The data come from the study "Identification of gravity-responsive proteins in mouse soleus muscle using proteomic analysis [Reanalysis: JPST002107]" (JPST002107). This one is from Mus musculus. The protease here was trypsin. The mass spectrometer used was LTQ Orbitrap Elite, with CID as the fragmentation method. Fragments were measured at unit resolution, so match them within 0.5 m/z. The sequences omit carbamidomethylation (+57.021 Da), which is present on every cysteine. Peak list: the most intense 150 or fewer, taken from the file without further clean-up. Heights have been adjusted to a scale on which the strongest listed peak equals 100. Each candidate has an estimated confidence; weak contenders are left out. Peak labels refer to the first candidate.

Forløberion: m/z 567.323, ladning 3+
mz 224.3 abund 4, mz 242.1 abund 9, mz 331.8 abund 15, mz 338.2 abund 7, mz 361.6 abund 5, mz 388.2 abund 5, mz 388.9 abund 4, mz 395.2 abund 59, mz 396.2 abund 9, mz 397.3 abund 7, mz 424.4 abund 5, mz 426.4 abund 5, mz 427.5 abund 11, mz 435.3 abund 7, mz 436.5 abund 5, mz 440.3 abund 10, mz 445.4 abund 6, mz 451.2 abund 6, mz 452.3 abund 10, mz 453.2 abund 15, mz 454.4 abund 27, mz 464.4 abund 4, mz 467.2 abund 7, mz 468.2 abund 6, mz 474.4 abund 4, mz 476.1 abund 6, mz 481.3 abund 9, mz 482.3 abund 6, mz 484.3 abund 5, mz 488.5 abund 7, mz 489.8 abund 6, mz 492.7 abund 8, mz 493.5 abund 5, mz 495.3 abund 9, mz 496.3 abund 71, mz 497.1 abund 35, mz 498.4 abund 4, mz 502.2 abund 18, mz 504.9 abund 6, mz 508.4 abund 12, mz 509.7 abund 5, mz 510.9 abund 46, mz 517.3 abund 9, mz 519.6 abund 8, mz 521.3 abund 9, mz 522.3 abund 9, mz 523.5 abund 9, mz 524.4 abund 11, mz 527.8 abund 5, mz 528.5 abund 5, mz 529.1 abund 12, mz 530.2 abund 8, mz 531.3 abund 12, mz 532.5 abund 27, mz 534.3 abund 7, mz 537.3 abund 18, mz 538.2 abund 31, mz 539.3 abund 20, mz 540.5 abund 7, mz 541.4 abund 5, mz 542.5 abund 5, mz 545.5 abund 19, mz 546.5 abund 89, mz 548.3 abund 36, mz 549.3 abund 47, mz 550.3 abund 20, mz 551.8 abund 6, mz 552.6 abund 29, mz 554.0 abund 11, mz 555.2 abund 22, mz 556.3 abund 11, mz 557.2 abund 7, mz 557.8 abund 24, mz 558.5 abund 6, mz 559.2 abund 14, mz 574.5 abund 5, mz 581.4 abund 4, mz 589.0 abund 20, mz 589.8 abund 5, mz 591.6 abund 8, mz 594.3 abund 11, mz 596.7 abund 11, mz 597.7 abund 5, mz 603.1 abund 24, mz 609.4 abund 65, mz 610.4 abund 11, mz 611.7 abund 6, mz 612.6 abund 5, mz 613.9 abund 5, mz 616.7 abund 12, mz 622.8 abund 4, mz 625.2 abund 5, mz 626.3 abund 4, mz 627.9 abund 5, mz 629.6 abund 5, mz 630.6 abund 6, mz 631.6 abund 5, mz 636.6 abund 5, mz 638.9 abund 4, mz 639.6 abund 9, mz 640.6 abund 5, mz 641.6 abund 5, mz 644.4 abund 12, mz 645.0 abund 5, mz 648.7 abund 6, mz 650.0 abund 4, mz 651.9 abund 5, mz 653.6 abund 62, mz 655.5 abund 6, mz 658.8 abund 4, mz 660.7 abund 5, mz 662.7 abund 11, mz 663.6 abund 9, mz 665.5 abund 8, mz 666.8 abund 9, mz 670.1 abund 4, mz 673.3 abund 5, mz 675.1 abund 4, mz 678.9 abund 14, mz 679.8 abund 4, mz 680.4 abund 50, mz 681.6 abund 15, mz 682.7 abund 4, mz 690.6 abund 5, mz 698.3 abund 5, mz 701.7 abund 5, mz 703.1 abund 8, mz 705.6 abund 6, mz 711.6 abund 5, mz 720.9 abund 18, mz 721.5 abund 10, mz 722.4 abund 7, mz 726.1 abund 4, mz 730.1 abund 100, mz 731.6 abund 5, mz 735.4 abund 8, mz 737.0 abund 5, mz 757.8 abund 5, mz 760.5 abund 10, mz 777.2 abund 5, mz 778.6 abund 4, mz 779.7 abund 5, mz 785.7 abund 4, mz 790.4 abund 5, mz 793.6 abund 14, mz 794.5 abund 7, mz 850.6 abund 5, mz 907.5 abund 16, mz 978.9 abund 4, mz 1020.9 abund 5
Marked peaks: 242.1 [b(2)]; 338.2 [y(2)]; 395.2 [y(3)]; 396.2 [y(3) 13C]; 454.4 [b(8)++]; 496.3 [y(4)]; 510.9 [b(9)++]; 546.5 [b(10)++]; 552.6 [y(9)++]; 603.1 [b(11)++]; 609.4 [y(5)]; 610.4 [y(5) 13C]; 653.6 [b(12)++]; 680.4 [y(6)]; 681.6 [y(6) 13C]; 730.1 [y(13)++]; 760.5 [b(7)]; 793.6 [y(7)]; 794.5 [y(7) 13C]; 907.5 [b(8)]
Leading candidate: LQGKLGYFLALTGYR
Posterior probability: 0.99
Modified residues: none
Formula: C81H126N20O20
Monoisotopic mass: 1698.9457 Da
Cleavages seen: 9 of 14
Organism: Mus musculus
Measured neutral mass: 1698.947 Da
Residues whose order the peaks leave open: L1-Q2, G3-G6, Y14-R15